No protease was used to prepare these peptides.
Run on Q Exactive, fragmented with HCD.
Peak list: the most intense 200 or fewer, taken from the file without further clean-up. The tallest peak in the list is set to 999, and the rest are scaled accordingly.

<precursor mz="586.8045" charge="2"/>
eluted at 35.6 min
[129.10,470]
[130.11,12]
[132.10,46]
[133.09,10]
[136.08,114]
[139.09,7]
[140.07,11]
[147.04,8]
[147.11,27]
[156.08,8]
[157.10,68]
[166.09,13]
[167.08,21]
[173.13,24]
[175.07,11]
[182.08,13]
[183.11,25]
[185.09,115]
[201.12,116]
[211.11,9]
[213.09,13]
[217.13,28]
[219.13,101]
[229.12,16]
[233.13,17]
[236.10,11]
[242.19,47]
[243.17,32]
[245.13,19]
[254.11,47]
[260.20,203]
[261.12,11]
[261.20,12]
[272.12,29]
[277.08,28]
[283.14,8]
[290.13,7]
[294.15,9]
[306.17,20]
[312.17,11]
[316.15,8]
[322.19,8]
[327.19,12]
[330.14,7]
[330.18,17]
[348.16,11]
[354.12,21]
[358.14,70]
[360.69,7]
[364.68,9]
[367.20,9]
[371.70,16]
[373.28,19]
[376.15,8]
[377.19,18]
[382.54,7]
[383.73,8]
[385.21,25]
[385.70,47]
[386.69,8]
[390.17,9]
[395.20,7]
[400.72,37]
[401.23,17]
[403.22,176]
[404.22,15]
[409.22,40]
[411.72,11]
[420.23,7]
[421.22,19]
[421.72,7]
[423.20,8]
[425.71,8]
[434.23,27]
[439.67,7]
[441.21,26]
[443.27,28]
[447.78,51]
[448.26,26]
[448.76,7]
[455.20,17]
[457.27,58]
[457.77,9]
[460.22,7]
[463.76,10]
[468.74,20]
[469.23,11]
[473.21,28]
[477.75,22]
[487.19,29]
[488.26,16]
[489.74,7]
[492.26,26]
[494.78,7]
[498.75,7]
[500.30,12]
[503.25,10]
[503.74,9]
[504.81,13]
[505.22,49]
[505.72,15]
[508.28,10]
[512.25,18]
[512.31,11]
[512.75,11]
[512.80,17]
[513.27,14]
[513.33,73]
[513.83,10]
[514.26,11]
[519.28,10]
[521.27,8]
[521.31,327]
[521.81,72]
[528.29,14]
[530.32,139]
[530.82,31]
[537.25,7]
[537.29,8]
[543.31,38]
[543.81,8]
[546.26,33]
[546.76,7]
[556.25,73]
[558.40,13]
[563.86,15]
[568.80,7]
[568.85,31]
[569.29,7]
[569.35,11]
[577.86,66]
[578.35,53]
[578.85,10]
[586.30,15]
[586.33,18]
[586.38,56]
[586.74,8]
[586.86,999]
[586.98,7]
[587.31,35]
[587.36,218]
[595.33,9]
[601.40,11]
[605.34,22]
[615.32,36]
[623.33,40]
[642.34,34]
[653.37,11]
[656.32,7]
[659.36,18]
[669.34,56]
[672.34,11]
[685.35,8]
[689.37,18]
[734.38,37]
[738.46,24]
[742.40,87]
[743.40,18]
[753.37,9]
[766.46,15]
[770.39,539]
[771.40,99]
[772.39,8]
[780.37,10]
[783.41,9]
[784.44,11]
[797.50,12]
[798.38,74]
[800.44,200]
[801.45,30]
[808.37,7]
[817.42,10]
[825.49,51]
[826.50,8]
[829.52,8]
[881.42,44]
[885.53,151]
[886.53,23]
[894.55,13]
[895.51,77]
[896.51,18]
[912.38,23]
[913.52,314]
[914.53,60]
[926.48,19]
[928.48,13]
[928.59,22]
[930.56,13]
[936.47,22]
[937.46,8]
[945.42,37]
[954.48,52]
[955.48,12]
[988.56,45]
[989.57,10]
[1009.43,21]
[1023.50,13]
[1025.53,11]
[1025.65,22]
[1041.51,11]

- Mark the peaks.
  132.10 -> y1, 201.12 -> y2-H2O, 217.13 -> a2, 219.13 -> y2, 245.13 -> b2, 254.11 -> internal PSS-H2O, 272.12 -> internal PSS, 283.14 -> internal PGQ, 306.17 -> y3, 377.19 -> b7-NH3++, 385.21 -> y4-H2O, 385.70 -> b7++, 403.22 -> y4, 404.22 -> y4 isotope, 425.71 -> b8-NH3++, 434.23 -> b8++, 468.74 -> b9-H2O++, 469.23 -> b9-NH3++, 488.26 -> b4, 512.25 -> b10-H2O++, 512.75 -> b10-H2O++ isotope, 513.27 -> y10++, 623.33 -> internal PRSPGQ, 642.34 -> b6, 685.35 -> y7, 742.40 -> a7, 743.40 -> a7 isotope, 753.37 -> b7-NH3, 770.39 -> b7, 771.40 -> b7 isotope, 772.39 -> y8, 926.48 -> a9, 928.48 -> y9, 936.47 -> b9-H2O, 937.46 -> b9-H2O isotope, 954.48 -> b9, 955.48 -> b9 isotope, 1023.50 -> b10-H2O, 1025.53 -> y10, 1041.51 -> b10

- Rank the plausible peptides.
    FPRSPGQPSSL (prob. 0.99)

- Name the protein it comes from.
  KICSTOR complex protein SZT2 (SZT2, Q5T011), residues 1648 to 1658.

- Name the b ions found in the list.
  b2, b4, b6, b7, b8, b9 and b10.

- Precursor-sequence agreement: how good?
  The calculated m/z is 586.8066, so the error is -3.5 ppm.

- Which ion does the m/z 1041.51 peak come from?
  Ion: b10. m/z: 1041.51. Corresponds to the first 10 residues (FPRSPGQPSS), charge 1+.